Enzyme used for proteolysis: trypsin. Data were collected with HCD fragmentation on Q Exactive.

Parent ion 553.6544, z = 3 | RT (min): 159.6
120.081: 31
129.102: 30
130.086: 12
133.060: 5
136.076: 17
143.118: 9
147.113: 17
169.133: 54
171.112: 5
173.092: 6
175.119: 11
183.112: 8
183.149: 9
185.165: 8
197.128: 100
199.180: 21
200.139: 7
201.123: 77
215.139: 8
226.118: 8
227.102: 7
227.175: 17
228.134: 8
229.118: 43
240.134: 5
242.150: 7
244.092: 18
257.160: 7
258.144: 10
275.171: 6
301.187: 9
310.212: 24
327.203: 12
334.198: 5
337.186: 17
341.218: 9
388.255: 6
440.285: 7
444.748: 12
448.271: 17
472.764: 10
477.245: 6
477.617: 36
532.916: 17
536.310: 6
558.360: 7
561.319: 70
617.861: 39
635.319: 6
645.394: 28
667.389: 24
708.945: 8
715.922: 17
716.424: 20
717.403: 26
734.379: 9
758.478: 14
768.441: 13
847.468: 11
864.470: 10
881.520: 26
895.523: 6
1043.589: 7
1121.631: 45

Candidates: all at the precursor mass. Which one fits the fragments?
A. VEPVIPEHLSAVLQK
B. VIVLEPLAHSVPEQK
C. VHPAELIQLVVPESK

A
Matched b and y ion counts: 13 for A, 2 for B and 2 for C.

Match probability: 0.99
Annotation:
129.102 → y1-H2O
130.086 → y1-NH3
147.113 → y1
201.123 → a2
229.118 → b2
257.160 → y2-H2O
258.144 → y2-NH3
275.171 → y2
310.212 → internal-PVI
341.218 → internal-VLQ
388.255 → y3
448.271 → y8++
477.245 → internal-IPEH
477.617 → y13+++
536.310 → internal-PVIPE
558.360 → y5
561.319 → y10++
617.861 → y11++
645.394 → y6
667.389 → y12++
715.922 → y13++
716.424 → y13++ isotope
758.478 → y7
1121.631 → y10